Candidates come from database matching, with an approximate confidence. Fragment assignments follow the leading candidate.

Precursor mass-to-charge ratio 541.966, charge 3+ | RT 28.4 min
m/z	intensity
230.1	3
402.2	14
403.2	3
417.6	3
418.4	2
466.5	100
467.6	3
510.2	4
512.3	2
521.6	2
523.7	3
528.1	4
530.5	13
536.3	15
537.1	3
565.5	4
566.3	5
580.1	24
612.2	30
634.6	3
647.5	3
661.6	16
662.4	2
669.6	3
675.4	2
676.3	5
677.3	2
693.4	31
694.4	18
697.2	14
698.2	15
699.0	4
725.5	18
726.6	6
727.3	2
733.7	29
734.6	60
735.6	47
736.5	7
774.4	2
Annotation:
y4+ or b5++ 466.5
y6+ 693.4
y9++ 612.2
b7++ 580.1
b10++ 725.5
y6+ M+1 694.4
b8++ 661.6
precursor-H2O+++ 536.3
b2+ 402.2
b9++ 697.2
b6++ 530.5
y5+ 565.5
y10++ 669.6
b2+ M+1 403.2
Proposed peptide: (+229.16)-GDK(+229.16)GDQVYAGR (99%)
Modified residues: a TMT 6/10/11-plex tag on the N-terminus and a TMT 6/10/11-plex tag on K3 | Chemical formula: C64[13C]8H116N18[15N]2O22 | Theoretical neutral mass: 1622.8782 Da | Intensity explained: 58% | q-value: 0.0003 | Source protein: Collagen alpha-1(XVII) chain (COL17A1, Q9UMD9) | Measured neutral mass: 1622.876 Da | Residues whose order the peaks leave open: K3-D5

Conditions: Biological source: Homo sapiens. Experimental condition: fraction: 18. Protease: trypsin. Spectra from Orbitrap Fusion Lumos, fragmentation method CID. MS2 resolution: low (0.5 m/z tolerance).